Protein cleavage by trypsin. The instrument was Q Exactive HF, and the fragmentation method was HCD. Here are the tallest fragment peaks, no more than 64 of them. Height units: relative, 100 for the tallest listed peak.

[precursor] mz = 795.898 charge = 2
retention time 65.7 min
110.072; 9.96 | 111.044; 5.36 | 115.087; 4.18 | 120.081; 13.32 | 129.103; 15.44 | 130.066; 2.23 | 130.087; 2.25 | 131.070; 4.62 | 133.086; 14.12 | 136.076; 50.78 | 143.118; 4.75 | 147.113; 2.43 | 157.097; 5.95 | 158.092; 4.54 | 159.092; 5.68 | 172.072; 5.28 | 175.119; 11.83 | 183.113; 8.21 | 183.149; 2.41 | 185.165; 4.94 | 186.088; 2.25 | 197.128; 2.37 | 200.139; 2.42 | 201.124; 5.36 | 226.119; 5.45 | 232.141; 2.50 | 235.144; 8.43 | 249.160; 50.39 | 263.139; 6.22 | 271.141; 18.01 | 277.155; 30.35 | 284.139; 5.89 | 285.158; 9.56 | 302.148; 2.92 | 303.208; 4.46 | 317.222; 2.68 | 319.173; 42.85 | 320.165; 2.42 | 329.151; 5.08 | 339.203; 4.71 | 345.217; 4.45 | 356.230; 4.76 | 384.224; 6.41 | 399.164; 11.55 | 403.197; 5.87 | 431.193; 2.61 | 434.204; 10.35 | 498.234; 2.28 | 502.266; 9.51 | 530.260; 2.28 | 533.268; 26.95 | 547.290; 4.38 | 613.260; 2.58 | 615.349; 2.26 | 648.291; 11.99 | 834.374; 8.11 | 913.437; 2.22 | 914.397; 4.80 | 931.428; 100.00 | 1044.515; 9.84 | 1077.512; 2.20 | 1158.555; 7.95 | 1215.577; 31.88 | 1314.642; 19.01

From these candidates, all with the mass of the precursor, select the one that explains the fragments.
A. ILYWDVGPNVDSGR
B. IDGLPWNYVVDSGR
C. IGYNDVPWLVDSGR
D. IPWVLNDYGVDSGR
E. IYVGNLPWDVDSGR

E, that is, IYVGNLPWDVDSGR. Totals of matched b and y ions: 5 for A, 5 for B, 5 for C, 5 for D and 14 for E.

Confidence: 99%
Matched peaks:
int VG-CO: 129.103
immonium Y: 136.076
int VG: 157.097
y1-NH3: 158.092
immonium W: 159.092
int GN: 172.072
y1: 175.119
y2: 232.141
int YV-CO: 235.144
a2: 249.160
int YV: 263.139
int VGN: 271.141
b2: 277.155
int PW: 284.139
int GNL: 285.158
y3-NH3: 302.148
y3: 319.173
int VGNL: 384.224
int PWD: 399.164
y4: 434.204
int PWDV: 498.234
b5-NH3: 530.260
y5: 533.268
b5: 547.290
int PWDVD: 613.260
y6: 648.291
y7: 834.374
y8-NH3: 914.397
y8: 931.428
y9: 1044.515
y10: 1158.555
y11: 1215.577
y12: 1314.642